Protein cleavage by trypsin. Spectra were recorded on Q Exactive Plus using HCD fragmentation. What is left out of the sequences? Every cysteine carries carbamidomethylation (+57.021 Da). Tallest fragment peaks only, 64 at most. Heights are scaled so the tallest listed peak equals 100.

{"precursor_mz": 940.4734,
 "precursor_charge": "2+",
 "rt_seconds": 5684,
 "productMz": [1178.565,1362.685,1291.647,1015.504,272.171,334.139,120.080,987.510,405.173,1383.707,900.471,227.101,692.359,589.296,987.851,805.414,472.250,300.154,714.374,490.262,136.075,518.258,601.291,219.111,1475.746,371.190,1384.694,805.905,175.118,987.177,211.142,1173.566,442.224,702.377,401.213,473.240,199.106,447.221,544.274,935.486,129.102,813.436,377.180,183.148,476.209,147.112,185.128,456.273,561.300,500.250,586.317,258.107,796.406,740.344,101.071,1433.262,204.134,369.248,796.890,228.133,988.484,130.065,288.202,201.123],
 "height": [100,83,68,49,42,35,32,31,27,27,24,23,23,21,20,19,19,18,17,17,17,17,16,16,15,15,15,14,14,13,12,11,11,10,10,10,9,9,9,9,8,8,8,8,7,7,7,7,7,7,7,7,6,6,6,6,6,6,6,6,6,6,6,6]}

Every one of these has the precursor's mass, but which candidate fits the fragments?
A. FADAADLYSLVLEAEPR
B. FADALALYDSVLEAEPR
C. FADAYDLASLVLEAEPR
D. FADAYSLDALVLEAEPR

Selected: B, FADALALYDSVLEAEPR. Matched b and y ions: 12 for A, 18 for B, 11 for C and 11 for D.

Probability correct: 99%
Matched peaks:
1178.565 y10
1362.685 y12
1291.647 y11
1015.504 y9
272.171 y2
334.139 b3
120.080 imm. F
405.173 b4
900.471 y8
227.101 internal EP
589.296 b6
472.250 y4
300.154 internal DAL
714.374 y6
490.262 a5
136.075 imm. Y
518.258 b5
601.291 y5
219.111 b2
371.190 internal ADAL
175.118 y1
442.224 y8-NH3++
702.377 b7
401.213 y3
199.106 internal EP-CO
813.436 y7
377.180 a4
185.128 internal AL
561.300 a6
500.250 b5-H2O
258.107 internal ADA
369.248 internal ALAL